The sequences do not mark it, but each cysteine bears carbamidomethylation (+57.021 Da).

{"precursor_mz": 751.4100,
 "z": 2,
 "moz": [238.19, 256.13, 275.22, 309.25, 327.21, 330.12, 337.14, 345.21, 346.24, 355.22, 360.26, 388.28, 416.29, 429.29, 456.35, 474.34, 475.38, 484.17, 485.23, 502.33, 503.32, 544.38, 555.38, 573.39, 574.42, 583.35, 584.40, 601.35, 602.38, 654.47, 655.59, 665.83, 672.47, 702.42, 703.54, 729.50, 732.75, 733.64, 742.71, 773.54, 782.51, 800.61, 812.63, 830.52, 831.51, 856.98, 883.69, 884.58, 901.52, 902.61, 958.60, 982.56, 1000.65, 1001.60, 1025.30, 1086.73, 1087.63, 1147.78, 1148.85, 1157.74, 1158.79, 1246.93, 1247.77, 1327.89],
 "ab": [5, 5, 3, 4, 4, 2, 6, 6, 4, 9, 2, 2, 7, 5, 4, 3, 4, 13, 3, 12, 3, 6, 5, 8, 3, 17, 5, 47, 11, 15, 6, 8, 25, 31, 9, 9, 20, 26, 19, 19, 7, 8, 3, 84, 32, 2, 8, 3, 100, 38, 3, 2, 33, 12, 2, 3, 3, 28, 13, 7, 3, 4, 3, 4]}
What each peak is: 345.21 = y3; 416.29 = y4; 544.38 = y5; 702.42 = y7; 773.54 = y8; 830.52 = y9; 901.52 = y10; 1000.65 = y11; 1147.78 = y12; 256.13 = b3; 355.22 = b4; 502.33 = b5; 672.47 = b7; 729.50 = b8; 800.61 = b9; 958.60 = b11; 1086.73 = b12; 1157.74 = b13; 1327.89 = b15; 812.63 = y9-H2O; 982.56 = y11-H2O; 238.19 = b3-H2O; 583.35 = b6-H2O; 654.47 = b7-H2O; 782.51 = b9-H2O; 474.34 = a5; 573.39 = a6; 601.35 = b6 or y6; 742.71 = parent-H2O 2+; 503.32 = b5 isotope; 655.59 = b7-H2O isotope; 703.54 = y7 isotope; 831.51 = y9 isotope; 902.61 = y10 isotope; 1001.60 = y11 isotope; 1148.85 = y12 isotope; 1158.79 = b13 isotope
First choice: PGTVFVAGATGQAGIR
Confidence: very high
Modified residues: none
Mass error: +0.4 ppm
Explained intensity: 80%
Bond coverage: 11 of 15
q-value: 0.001
Peptide ends: one end was not made by the enzyme

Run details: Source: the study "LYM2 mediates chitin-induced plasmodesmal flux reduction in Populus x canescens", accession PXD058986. In terms of species, the sample is from Populus tremula x Populus alba. Sample conditions: strain: INRA 717-1B4; material: leaf; extract: chitin bead affinity pull-down, SDS-PAGE gel slice in-gel tryptic digest. The enzyme used for digestion was trypsin. Measurements were performed with LTQ Orbitrap Velos as the instrument. Fragment tolerance: 0.5 m/z.